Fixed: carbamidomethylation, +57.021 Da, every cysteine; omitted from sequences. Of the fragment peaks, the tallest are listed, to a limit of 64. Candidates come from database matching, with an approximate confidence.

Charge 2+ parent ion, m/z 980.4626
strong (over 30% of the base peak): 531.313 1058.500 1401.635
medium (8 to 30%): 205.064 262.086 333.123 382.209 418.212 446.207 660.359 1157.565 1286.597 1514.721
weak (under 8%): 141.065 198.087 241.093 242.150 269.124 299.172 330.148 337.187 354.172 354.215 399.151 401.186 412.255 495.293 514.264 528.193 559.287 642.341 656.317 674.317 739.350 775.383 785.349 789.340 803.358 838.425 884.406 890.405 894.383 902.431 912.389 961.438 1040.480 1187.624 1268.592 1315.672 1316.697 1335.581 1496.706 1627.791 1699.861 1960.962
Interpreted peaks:
* 531.313 = y5
* 660.359 = y6
* 775.383 = y7
* 890.405 = y8
* 961.438 = y9
* 1058.500 = y10
* 1157.565 = y11
* 1286.597 = y12
* 1401.635 = y13
* 1514.721 = y14
* 1627.791 = y15
* 205.064 = b2
* 262.086 = b3
* 333.123 = b4
* 446.207 = b5
* 559.287 = b6
* 674.317 = b7
* 803.358 = b8
* 902.431 = b9
* 642.341 = y6-H2O
* 1040.480 = y10-H2O
* 1268.592 = y12-H2O
* 1496.706 = y14-H2O
* 141.065 = b2-CH4SO
* 198.087 = b3-CH4SO
* 269.124 = b4-CH4SO
* 382.209 = b5-CH4SO
* 495.293 = b6-CH4SO
* 785.349 = b8-H2O
* 838.425 = b9-CH4SO
* 884.406 = b9-H2O
* 418.212 = a5
* 242.150 = int GAL
* 299.172 = int GGAL
* 399.151 = int PADD
* 528.193 = int PADDE
Hits:
- M[+15.9949]GGALLDEVPADDEPSSLK	very high, 99%
Mods: oxidation on M1 | Mass error: -1.9 ppm | Backbone bonds with an ion: 13 of 18 | Source protein: YCII-related domain-containing protein (BJF96_g2628, A0A2J8DCP0) | Location: 73-91 | Taxon: Verticillium dahliae

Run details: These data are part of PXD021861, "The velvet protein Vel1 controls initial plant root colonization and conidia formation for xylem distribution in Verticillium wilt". Organism(s): Verticillium dahliae JR2. Digest: trypsin. Spectrometer: Q Exactive HF. Multiply charged fragments may be listed at their singly charged m/z, since the data were charge-deconvoluted.